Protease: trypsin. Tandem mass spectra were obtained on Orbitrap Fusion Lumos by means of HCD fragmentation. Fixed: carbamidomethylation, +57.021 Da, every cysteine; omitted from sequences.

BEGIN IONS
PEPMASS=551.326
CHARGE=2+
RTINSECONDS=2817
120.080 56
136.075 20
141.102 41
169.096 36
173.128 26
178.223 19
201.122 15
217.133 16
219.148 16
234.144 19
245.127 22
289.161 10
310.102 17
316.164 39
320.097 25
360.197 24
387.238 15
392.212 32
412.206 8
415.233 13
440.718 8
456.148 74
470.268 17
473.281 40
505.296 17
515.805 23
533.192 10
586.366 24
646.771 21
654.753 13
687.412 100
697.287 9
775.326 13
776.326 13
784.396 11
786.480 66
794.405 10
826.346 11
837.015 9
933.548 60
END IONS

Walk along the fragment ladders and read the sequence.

Precursor record: m/z 551.326 | charge 2+ | neutral mass 1100.637 Da.

In the y series, reading runs from the C-terminus and begins at water plus a proton (19.018):
y2 289.161: +270.143 = a gap that fits N + R (order open)
y3 360.197: +71.036 = A
y4 473.281: +113.084 = L/I
y5 586.366: +113.085 = L/I
y6 687.412: +101.046 = T
y7 786.480: +99.068 = V
y8 933.548: +147.068 = F
How far from the last y ion to MH+? 168.10 = a gap that fits A + P (order open)

Take a proton (1.007) as the start and read the b series from the N-terminus:
b2 169.096: +168.089 = a gap that fits A + P (order open)
b3 316.164: +147.068 = F
b4 415.233: +99.069 = V

That gives <gap 168.089>FVTLLA<gap 270.143>; these steps do not settle the rest. L is written for L/I.

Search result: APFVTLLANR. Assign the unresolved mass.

- AP: calculated 168.090, observed 168.089
- NR: calculated 270.144, observed 270.143
Peptide mass: 1100.634 Da (calculated).

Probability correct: 0.99
What each peak is:
- y6, 687.412
- y7, 786.480
- y8, 933.548
- immonium F, 120.080
- a2, 141.102
- y4, 473.281
- b3, 316.164
- b2, 169.096
- int VT-CO, 173.128
- y3, 360.197
- y5, 586.366
- y9²⁺, 515.805
- int PF, 245.127
- int PF-CO, 217.133
- a4, 387.238
- int VT, 201.122
- b4, 415.233
- y2, 289.161